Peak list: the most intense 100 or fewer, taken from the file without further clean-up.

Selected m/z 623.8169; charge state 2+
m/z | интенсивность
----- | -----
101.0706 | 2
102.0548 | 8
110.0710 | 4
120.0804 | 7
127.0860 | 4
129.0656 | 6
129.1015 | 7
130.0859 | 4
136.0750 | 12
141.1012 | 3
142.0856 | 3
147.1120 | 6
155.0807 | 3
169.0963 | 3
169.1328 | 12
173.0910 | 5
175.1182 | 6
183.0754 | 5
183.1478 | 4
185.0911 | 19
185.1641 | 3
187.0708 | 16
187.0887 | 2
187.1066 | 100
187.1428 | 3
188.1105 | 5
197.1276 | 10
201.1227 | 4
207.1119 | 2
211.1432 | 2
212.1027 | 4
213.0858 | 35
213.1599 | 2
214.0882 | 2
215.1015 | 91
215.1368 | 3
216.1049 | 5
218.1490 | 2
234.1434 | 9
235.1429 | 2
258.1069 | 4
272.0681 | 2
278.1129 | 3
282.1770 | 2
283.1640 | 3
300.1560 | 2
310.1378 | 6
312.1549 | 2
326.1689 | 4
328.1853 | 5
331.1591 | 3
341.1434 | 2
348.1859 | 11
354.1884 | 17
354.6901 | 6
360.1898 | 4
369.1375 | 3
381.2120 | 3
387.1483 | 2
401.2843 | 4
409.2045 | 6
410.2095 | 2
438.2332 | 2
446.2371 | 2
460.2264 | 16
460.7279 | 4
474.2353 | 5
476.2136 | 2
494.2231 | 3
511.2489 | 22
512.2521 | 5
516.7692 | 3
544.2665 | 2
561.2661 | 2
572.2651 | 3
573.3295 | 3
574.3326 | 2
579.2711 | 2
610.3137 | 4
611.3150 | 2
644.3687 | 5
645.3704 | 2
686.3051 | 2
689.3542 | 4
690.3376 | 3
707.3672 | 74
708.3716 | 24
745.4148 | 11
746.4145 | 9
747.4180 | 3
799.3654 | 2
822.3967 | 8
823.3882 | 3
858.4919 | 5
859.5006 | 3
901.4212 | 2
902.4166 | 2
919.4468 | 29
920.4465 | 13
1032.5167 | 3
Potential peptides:
1. DVLPDPVYNSK, 0.99
PTMs: none
Molecular formula: C56H87N13O19
Calculated monoisotopic mass: 1245.6241 Da
Precursor mass error: -3.9 ppm
Explained intensity: 77%
Bonds covered: 9 of 10
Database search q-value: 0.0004
Observed mass: 1245.619 Da
Residues the ladder does not order: D1-V2
Labelled peaks: 129.1015 (y1-H2O), 130.0859 (y1-NH3), 136.0750 (Imm-Y), 147.1120 (y1), 169.1328 (PV-CO internal), 183.1478 (LP-CO internal), 185.0911 (PD-CO internal), 185.1641 (VL-CO internal), 187.1066 (a2), 188.1105 (a2 13C), 197.1276 (PV internal), 211.1432 (LP internal), 213.0858 (PD internal), 213.1599 (VL internal), 214.0882 (PD internal 13C), 215.1015 (b2), 216.1049 (b2 13C), 234.1434 (y2), 278.1129 (YN internal), 310.1378 (PDP internal), 312.1549 (DPV internal), 326.1689 (LPD internal), 328.1853 (b3), 331.1591 (y3-NH3), 348.1859 (y3), 354.1884 (y6^2), 354.6901 (y6^2 13C), 360.1898 (PVY internal), 409.2045 (PDPV internal), 410.2095 (PDPV internal 13C), 460.2264 (y8^2), 460.7279 (y8^2 13C), 474.2353 (PVYN internal), 494.2231 (y4-NH3), 511.2489 (y4), 512.2521 (y4 13C), 516.7692 (y9^2), 561.2661 (PVYNS internal), 572.2651 (PDPVY internal), 610.3137 (y5), 611.3150 (y5 13C), 689.3542 (y6-H2O), 690.3376 (y6-NH3), 707.3672 (y6), 708.3716 (y6 13C), 822.3967 (y7), 919.4468 (y8), 920.4465 (y8 13C)

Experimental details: Protein cleavage by trypsin. The spectra come from Q Exactive, and fragmentation was by HCD.